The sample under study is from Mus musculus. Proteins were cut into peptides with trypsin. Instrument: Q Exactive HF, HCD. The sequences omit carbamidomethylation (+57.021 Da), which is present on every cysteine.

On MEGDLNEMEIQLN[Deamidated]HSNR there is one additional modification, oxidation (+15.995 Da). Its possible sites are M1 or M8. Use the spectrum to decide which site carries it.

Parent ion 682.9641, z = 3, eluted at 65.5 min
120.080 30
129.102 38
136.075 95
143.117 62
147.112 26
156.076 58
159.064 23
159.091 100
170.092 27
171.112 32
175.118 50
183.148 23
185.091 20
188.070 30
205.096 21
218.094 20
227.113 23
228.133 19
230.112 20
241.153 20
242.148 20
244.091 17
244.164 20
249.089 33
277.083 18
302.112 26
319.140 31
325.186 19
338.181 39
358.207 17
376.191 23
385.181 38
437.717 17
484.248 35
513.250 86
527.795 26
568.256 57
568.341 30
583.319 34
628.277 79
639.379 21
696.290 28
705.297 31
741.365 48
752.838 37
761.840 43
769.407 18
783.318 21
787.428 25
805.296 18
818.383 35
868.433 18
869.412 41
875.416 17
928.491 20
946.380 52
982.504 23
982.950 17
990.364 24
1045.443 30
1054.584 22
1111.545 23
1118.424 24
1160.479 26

Ion evidence (b2 at 277.083 and b7 at 805.296) fits M1, not M8. The peptide is M[Oxidation]EGDLNEMEIQLN[Deamidated]HSNR, with the modification on M1.

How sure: 95%
Ions assigned:
| m/z | ion |
|---|---|
| 175.118 | y1 |
| 376.191 | y3 |
| 513.250 | y4 |
| 628.277 | y5 |
| 741.365 | y6 |
| 869.412 | y7 |
| 982.504 | y8 |
| 1111.545 | y9 |
| 277.083 | b2 |
| 805.296 | b7 |
| 249.089 | a2 |